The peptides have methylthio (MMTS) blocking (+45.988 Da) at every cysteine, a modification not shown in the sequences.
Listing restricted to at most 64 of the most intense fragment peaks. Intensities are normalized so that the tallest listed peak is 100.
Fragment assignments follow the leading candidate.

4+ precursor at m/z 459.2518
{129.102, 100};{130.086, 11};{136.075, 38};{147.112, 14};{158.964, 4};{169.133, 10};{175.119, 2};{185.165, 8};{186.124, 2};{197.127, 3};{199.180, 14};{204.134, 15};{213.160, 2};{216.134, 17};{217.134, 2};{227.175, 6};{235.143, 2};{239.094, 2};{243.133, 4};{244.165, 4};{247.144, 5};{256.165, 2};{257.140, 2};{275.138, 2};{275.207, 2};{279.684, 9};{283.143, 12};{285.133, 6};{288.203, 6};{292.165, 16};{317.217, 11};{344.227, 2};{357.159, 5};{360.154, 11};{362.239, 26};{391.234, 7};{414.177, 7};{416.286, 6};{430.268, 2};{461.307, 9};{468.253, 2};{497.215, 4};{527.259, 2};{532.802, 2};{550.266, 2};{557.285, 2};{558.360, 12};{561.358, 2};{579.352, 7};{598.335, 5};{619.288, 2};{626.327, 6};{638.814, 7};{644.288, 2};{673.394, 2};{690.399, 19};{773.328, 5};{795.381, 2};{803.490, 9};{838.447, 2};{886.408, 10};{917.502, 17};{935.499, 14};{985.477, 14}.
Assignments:
  147.112 y1
  275.207 y2
  362.239 y3
  461.307 y4
  558.360 y5
  279.684 y5^2
  673.394 y6
  292.165 b2
  391.234 b3
  638.814 b10^2
  129.102 y1-H2O
  130.086 y1-NH3
  344.227 y3-H2O
  275.138 b2-NH3
  917.502 precursor^2
  360.154 internal PFD
  414.177 internal EFH
  497.215 internal HPFD
  527.259 internal LEFH
  136.075 Imm-Y
Match: YKVLEFHPFDPVSKK, probability 99%
Modifications: none
Monoisotopic mass: 1832.9825 Da
Bonds covered: 8 of 14
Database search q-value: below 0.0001

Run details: Species of origin: Saccharomyces cerevisiae. Experimental condition: material: whole cell lysate, affinity pulldown eluate; medium: YPD; time: mid-exponential phase. Proteins were digested with trypsin. Spectra from Q Exactive.